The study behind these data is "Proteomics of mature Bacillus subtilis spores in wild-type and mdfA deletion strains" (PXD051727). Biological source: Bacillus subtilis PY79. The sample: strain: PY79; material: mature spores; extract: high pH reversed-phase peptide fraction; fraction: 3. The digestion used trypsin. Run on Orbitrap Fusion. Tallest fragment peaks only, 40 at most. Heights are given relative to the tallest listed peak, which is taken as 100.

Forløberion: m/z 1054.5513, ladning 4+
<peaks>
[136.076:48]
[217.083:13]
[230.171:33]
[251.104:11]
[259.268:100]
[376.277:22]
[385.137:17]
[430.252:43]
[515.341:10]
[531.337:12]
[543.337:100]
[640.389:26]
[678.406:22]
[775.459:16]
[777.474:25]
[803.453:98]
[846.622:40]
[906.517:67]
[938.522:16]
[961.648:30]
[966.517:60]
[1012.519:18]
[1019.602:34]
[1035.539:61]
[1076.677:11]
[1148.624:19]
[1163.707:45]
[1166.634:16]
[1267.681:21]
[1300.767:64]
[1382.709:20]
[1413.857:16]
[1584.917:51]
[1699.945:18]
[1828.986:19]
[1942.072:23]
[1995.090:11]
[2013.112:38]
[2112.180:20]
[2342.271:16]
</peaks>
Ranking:
1. (+229.16)-AELPYYSLTDYDTLTEVALENGNIHSDDLK(+229.16)K(+229.16) (0.99)
PTMs: a TMT 6/10/11-plex tag on the N-terminus, a TMT 6/10/11-plex tag on K30 and a TMT 6/10/11-plex tag on K31 | Molecular formula: C180[13C]12H299N40[15N]3O62 | Precursor error: -2.8 ppm | Intensity explained: 68% | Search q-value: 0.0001 | Neutral mass: 4214.176 Da | Residues the ladder does not order: A1-E2, S7-L8, Y11-N21, G22-N23, L29-K30
Peak identities:
<peaks>
[136.076:48] [Y immonium]
[217.083:13] [TD internal]
[230.171:33] [cleaved tag]
[251.104:11] [YS internal]
[259.268:100] [?]
[376.277:22] [y1]
[385.137:17] [?]
[430.252:43] [b2]
[515.341:10] [a3]
[531.337:12] [?]
[543.337:100] [b3]
[640.389:26] [b4]
[678.406:22] [?]
[775.459:16] [a5]
[777.474:25] [?]
[803.453:98] [b5]
[846.622:40] [y3]
[906.517:67] [?]
[938.522:16] [a6]
[961.648:30] [y4]
[966.517:60] [b6]
[1012.519:18] [?]
[1019.602:34] [?]
[1035.539:61] [b7-H2O]
[1076.677:11] [y5]
[1148.624:19] [b8-H2O]
[1163.707:45] [y6]
[1166.634:16] [b8]
[1267.681:21] [b9]
[1300.767:64] [y7]
[1382.709:20] [b10]
[1413.857:16] [y8]
[1584.917:51] [y10]
[1699.945:18] [?]
[1828.986:19] [?]
[1942.072:23] [?]
[1995.090:11] [y14-NH3]
[2013.112:38] [?]
[2112.180:20] [?]
[2342.271:16] [?]
</peaks>